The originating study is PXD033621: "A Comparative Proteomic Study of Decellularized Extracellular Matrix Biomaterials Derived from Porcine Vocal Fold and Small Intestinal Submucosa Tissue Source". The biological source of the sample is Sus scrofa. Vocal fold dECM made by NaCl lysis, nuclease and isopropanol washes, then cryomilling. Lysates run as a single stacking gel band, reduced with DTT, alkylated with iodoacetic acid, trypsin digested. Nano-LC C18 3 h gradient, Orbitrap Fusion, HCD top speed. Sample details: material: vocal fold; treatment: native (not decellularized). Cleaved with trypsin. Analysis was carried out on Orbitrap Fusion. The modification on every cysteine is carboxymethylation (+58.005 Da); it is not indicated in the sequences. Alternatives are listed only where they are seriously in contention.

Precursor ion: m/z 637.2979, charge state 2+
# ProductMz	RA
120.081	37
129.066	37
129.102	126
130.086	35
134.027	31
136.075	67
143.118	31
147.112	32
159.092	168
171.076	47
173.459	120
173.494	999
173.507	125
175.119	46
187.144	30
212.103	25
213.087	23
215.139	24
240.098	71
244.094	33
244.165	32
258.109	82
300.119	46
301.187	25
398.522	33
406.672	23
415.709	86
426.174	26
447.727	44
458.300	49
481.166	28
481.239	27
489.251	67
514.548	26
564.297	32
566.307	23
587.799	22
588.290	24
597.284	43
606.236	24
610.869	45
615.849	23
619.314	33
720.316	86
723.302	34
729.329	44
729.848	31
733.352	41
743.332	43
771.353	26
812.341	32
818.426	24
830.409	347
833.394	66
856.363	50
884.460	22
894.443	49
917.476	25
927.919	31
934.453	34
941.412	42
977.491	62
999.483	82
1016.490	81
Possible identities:
1. EQWPNCPTIK: confident
Calculated mass: 1272.5809 Da
Share of listed intensity explained: 28%
Taxon: Sus scrofa
Peak identities: 147.11 [y1], 458.30 [y4], 619.31 [y5], 733.35 [y6], 830.41 [y7], 415.71 [y7++], 1016.49 [y8], 258.11 [b2], 129.10 [y1-H2O], 130.09 [y1-NH3], 240.10 [b2-H2O], 426.17 [b3-H2O], 159.09 [W immonium]